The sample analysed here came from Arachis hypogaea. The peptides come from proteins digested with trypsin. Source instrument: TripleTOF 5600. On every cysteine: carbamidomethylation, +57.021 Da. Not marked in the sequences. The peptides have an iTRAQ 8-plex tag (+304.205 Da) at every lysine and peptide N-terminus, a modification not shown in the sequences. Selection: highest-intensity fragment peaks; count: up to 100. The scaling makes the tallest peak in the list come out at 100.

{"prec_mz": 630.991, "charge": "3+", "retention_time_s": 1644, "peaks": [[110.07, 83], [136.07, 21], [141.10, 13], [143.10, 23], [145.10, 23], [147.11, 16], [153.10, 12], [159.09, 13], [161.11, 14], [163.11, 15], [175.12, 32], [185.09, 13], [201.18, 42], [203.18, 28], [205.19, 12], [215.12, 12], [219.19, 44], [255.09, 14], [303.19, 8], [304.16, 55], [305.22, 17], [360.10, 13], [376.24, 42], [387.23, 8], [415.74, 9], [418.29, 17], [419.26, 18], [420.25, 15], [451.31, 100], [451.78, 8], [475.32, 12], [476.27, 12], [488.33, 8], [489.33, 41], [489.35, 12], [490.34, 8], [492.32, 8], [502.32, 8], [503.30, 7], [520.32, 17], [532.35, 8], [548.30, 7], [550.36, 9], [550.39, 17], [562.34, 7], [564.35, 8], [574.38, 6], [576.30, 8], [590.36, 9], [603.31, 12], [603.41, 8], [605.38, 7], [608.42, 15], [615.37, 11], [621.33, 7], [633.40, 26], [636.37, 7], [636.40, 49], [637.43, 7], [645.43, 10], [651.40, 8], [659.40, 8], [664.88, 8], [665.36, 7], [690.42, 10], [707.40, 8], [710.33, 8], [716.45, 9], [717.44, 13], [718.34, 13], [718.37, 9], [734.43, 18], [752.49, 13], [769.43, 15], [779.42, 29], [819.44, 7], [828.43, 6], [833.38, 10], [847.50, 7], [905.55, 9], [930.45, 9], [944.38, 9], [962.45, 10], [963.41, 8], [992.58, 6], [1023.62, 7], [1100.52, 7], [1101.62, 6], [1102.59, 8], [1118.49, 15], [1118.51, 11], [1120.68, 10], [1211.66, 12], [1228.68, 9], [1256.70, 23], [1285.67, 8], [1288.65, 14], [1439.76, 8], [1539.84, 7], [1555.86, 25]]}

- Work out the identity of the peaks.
  175.12	y1
304.16	y2
376.24	b1
387.23	b4(2+)
415.74	b5(2+)
489.33	b2
603.31	y5
636.40	b3
718.34	y6
944.38	y8-H2O
1118.49	y10
1288.65	b9

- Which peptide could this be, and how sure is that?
  * ALFHGVEDDIADER (confidence 99%)

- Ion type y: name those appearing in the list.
  y1, y2, y5, y6 and y10.

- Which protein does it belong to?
  Coiled-coil domain-containing protein (Ahy_A08g041182, A0A445C1W5), residues 503 to 516.

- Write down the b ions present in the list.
  b1, b2, b3, b4, b5 and b9.

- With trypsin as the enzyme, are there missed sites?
  No, none.